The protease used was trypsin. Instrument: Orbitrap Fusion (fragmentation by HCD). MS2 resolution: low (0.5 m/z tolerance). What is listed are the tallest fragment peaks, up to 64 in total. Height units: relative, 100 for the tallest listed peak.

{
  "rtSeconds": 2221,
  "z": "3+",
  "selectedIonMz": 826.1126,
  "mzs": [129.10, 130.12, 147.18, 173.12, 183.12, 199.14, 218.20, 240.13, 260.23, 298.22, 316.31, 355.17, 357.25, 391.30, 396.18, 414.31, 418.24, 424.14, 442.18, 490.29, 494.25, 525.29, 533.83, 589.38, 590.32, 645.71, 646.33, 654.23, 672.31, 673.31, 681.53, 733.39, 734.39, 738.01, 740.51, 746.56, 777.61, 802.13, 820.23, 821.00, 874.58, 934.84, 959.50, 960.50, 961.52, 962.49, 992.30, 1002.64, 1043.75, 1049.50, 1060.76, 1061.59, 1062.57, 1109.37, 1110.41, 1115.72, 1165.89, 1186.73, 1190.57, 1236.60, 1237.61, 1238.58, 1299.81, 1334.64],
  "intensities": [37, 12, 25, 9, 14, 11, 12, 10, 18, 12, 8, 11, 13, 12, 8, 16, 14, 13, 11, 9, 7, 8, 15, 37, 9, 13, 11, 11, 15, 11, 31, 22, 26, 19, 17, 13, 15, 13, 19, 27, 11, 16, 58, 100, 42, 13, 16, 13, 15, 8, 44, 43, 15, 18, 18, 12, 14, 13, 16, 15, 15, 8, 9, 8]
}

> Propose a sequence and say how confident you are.
KEVHDSESHQLALQKEILMLK (near certain)

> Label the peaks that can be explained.
129.10 (y1-H2O) | 147.18 (y1) | 240.13 (b2-H2O) | 260.23 (y2) | 357.25 (b3) | 391.30 (y3) | 396.18 (y10³⁺) | 494.25 (b4) | 525.29 (b9²⁺) | 589.38 (b10²⁺) | 645.71 (b11²⁺) | 672.31 (b12-H2O²⁺) | 681.53 (b12²⁺) | 738.01 (b13²⁺) | 746.56 (y6) | 777.61 (b20³⁺ or y20-H2O³⁺) | 802.13 (b14²⁺) | 820.23 (precursor-H2O³⁺) | 874.58 (y7) | 934.84 (y16²⁺) | 992.30 (y17²⁺) | 1002.64 (y8) | 1043.75 (b18²⁺) | 1049.50 (b9) | 1060.76 (y18²⁺) | 1109.37 (b19²⁺) | 1115.72 (y9) | 1165.89 (b20²⁺ or y20-H2O²⁺) | 1186.73 (y10) | 1299.81 (y11)

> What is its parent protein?
Serine/threonine-protein kinase MRCK beta (CDC42BPB, Q9Y5S2), residues 717 to 737.